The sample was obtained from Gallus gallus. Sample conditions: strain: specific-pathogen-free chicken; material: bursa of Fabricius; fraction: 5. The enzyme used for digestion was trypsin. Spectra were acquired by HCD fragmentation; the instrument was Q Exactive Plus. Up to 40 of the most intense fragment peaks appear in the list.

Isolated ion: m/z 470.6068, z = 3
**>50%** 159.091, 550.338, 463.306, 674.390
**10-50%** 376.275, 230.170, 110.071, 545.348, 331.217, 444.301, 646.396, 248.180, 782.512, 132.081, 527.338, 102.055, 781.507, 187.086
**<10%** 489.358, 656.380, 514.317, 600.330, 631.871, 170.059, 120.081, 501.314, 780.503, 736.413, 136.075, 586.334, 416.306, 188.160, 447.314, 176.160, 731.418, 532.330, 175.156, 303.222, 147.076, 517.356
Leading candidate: [+229.1629]-TLTEWSSK[+229.1629] (prob. 0.99)
Formula: C58[13C]8H106N12[15N]2O19
Calculated monoisotopic mass: 1408.7968 Da
Bonds covered: 7 of 7
Neutral mass: 1408.799 Da
Labelled peaks:
- y(1), 376.275
- y(2), 463.306
- y(3), 550.338
- y(4), 736.413
- b(1), 331.217
- b(2), 444.301
- b(3), 545.348
- b(4), 674.390
- y(3)-H2O, 532.330
- b(3)-H2O, 527.338
- b(4)-H2O, 656.380
- a(1), 303.222
- a(2), 416.306
- a(3), 517.356
- a(4), 646.396
- imm(E), 102.055
- imm(W), 159.091
- whole tag, 230.170